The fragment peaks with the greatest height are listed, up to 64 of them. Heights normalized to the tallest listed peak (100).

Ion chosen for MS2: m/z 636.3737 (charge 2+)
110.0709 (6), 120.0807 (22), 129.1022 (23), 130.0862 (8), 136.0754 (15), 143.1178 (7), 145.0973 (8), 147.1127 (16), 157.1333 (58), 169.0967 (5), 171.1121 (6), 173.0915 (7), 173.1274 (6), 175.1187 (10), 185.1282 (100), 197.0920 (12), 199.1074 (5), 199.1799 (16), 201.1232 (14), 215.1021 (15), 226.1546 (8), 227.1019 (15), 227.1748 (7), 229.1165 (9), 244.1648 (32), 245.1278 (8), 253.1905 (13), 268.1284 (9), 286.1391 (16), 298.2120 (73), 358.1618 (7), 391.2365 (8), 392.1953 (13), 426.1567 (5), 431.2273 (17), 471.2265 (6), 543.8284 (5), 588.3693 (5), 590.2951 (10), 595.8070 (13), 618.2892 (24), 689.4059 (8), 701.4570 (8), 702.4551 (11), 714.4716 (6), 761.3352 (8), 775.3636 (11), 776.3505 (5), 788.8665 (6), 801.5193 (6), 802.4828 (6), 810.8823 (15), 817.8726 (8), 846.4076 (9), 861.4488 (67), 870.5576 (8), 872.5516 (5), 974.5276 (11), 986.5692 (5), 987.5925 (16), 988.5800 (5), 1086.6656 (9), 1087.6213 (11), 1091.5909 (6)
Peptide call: AILLPEPFFPK
P(correct): 0.99
Modifications: none
Chemical formula: C65H98N12O14
Theoretical neutral mass: 1270.7325 Da
Backbone bonds with an ion: 6 of 10
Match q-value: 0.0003
Protein: Butyrophilin-like protein 1 (Btnl1, Q7TST0)
Taxon: Mus musculus
Observed mass: 1270.733 Da
Peak labels: 120.0807: immonium F, 129.1022: y1-H2O+, 130.0862: y1-NH3+, 147.1127: y1+, 157.1333: a2+, 185.1282: b2+, 199.1074: internal-PE-CO, 199.1799: internal-IL-CO, 226.1546: y2-H2O+, 227.1019: internal-PE, 227.1748: internal-IL, 244.1648: y2+, 245.1278: internal-PF, 298.2120: b3+, 391.2365: y3+, 392.1953: internal-PFF, 431.2273: y7++, 471.2265: internal-PEPF, 618.2892: internal-PEPFF, 861.4488: y7+, 974.5276: y8+, 1087.6213: y9+

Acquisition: The biological source of the sample is Mus musculus. The sample: strain: C57BL/6; material: jejunum enterocytes. The proteins were cleaved with trypsin. Frag. method: HCD.